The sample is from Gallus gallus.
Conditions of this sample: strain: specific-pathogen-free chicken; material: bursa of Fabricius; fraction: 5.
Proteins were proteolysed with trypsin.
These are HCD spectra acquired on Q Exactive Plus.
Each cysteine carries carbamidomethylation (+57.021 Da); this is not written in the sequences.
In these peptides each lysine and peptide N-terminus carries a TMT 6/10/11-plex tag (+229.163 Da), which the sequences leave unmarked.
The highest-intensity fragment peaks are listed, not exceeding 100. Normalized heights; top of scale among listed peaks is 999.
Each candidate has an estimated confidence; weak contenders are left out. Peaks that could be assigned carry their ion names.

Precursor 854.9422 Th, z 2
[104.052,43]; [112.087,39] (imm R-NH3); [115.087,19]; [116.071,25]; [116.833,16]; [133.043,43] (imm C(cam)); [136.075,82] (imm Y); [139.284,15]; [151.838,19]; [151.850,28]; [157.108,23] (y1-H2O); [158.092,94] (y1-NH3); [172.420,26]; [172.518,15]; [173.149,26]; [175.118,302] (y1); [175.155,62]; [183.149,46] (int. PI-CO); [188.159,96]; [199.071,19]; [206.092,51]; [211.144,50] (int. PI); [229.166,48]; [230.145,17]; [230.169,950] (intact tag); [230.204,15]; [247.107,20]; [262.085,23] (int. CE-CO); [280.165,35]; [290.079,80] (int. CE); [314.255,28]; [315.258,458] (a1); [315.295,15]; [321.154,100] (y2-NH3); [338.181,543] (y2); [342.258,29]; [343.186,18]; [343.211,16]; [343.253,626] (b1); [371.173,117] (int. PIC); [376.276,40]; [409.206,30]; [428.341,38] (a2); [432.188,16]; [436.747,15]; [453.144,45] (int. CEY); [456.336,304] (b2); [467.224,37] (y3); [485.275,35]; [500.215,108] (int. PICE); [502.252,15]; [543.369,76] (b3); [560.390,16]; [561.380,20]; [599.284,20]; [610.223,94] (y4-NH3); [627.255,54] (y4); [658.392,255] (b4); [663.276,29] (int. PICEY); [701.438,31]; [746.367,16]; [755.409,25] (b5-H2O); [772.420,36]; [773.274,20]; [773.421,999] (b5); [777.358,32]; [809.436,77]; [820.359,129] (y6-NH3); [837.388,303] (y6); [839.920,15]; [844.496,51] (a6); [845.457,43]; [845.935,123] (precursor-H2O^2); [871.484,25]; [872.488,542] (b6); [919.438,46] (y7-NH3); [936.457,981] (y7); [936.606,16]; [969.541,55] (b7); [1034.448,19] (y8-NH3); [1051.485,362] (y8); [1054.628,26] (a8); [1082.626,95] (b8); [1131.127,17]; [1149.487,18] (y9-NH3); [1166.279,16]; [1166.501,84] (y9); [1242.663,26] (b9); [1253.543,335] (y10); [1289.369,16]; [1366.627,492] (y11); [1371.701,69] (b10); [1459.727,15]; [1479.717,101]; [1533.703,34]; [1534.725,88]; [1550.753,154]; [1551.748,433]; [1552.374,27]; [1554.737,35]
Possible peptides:
- ILSDDVPICEYR | 0.99
PTMs: only the fixed ones | Molecular formula: C72[13C]4H122N17[15N]O24S | Explained intensity: 81% | Cleavages seen: 11 of 11 | Source protein: UV excision repair protein RAD23 (RAD23A, A0A8V0XK64) | Taxon: Gallus gallus